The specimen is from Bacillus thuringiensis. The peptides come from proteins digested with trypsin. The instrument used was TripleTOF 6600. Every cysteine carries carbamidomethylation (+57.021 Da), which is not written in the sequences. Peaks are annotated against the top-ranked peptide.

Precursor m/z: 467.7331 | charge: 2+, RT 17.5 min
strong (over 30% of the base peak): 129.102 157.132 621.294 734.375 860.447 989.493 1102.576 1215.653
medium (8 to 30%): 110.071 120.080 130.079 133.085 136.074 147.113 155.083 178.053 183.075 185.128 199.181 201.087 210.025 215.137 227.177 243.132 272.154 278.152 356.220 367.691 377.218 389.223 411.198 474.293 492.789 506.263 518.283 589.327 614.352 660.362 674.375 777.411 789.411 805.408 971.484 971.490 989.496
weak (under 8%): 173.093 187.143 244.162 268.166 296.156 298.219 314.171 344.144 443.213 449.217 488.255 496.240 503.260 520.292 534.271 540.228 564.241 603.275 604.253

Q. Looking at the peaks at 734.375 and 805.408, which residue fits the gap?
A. With a residue mass of 71.037, alanine (A) matches the gap of 71.033.

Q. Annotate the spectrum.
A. 147.11 = y1 +K, 278.15 = y2 +M, 377.22 = y3 +V, 506.26 = y4 +E, 621.29 = y5 +D, 734.38 = y6 +I, 367.69 = y6^2, 805.41 = y7 +A, 201.09 = b2 +EA, 314.17 = b3 +I, 129.10 = y1-18, 488.26 = y4-18, 603.28 = y5-18, 183.08 = b2-18, 296.16 = b3-18, 540.23 = b5-18, 173.09 = a2, 344.14 = int DEV

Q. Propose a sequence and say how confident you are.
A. EAIDEVMK 0.99